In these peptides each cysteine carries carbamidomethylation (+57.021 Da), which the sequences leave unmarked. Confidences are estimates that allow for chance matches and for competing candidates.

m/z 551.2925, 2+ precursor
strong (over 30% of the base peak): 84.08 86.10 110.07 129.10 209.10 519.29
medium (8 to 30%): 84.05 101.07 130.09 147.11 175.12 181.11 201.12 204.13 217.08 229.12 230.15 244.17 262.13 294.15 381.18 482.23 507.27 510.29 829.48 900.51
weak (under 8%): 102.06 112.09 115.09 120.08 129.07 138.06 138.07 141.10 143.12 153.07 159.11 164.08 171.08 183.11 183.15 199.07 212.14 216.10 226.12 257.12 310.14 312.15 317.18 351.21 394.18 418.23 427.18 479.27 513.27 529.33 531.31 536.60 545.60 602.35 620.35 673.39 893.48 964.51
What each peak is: 147.11 [y1 +K], 294.15 [y2 +M[Oxidation]], 381.18 [y3 +S], 482.23 [y4 +T], 893.48 [y8], 964.51 [y9 +A], 209.10 [b2 +HA], 394.18 [b4 +AN], 507.27 [b5 +L], 620.35 [b6 +L], 129.10 [y1-18], 130.09 [y1-17], 230.15 [y2-64], 317.18 [y3-64], 418.23 [y4-64], 531.31 [y5-64], 829.48 [y8-64], 900.51 [y9-64], 262.13 [b3-18], 181.11 [a2], 479.27 [a5], 519.29 [p-64(2+)], 257.12 [internal AAN], 84.08 [Imm-K-17], 86.10 [Imm-L/I], 110.07 [Imm-H]
Candidates:
* HAANLLTSM[Oxidation]K: 0.99
Modifications: oxidation on M9
Backbone bonds with an ion: 8 of 9
Protein's organism: Sparus aurata
Order taken from the database: A3-N4

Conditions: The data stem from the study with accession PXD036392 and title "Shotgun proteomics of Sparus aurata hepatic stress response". Taxonomy: Sparus aurata. Conditions of this sample: material: liver; trial: hypoxia; time: 48 h. For digestion, trypsin was used. Mass spectrometer: Q Exactive.